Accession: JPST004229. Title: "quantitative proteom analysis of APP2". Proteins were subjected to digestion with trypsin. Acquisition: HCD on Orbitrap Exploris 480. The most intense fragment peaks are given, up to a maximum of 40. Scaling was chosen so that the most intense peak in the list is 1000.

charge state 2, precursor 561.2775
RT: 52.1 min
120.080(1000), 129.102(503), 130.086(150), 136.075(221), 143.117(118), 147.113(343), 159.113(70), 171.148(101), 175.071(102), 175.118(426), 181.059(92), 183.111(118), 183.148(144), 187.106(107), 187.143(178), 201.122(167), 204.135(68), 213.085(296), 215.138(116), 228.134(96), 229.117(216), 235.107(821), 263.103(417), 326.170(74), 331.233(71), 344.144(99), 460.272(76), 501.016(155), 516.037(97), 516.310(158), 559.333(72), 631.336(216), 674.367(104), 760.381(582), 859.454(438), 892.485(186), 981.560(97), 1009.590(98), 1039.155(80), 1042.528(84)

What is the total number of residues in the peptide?
Residue count: 9.

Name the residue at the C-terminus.
Arginine (R).

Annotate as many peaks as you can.
immonium F = 120.080; y1 = 175.118; internal VE-CO = 201.122; internal VE = 229.117; a2 = 235.107; b2 = 263.103; internal VED = 344.144; y4 = 516.310; y5 = 631.336; y6 = 760.381; y7 = 859.454

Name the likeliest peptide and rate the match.
DFVEDLLDR
Probability: 0.99

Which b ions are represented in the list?
b2.